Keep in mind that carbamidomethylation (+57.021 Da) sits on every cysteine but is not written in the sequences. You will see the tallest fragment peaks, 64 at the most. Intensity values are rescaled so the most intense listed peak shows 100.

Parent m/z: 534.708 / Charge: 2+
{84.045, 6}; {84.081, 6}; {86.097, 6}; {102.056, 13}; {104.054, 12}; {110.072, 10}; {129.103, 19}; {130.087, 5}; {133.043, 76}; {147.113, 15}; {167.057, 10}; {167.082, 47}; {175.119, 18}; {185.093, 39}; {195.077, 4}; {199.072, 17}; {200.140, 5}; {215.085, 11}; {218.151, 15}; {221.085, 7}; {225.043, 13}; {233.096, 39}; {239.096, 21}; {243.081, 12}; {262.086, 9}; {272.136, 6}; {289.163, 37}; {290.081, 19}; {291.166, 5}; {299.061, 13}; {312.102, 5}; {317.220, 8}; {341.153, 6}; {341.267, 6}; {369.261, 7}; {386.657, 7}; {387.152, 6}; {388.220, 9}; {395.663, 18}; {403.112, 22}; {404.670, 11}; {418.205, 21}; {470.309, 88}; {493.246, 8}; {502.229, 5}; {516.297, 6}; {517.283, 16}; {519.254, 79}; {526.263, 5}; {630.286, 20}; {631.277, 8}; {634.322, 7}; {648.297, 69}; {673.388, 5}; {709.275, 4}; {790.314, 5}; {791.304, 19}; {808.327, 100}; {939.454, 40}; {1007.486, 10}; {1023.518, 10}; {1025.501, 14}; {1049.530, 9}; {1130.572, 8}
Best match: EMCETENR
Assignment confidence: 0.99
Elemental formula: C39H65N13O18S2
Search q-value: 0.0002
Protein: Uncharacterized protein (HWQ14_14500, A0A7H8UG22)
Position in protein: 331-338
Organism: Enterobacter cloacae
Precursor neutral mass: 1067.401 Da
Residues the ladder does not order: E1-M2
Ion assignments: [(84.045, "imm. E-18"), (102.056, "a1"), (104.054, "imm. M"), (133.043, "imm. C(cam)"), (175.119, "y1"), (233.096, "a2"), (243.081, "b2-18"), (262.086, "int CE-28"), (272.136, "y2-17"), (289.163, "y2"), (290.081, "int CE"), (395.663, "y6-18^2+"), (403.112, "b3-18"), (404.670, "y6^2+"), (418.205, "y3"), (502.229, "y4-17"), (519.254, "y4"), (630.286, "y5-18"), (648.297, "y5"), (790.314, "y6-18"), (791.304, "y6-17"), (808.327, "y6")]

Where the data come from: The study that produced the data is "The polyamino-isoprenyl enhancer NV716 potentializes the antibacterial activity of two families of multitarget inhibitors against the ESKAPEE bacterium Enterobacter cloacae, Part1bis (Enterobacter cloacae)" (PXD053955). Taxonomy: Enterobacter cloacae. Conditions of this sample: strain: ATCC 23355; material: cell lysate; extract: streptavidin enrichment of click-labelled proteins. The digestion used trypsin. The peptides were measured on Q Exactive Plus. Processing: isotope clusters collapsed and converted to charge 1; other peaks left as measured.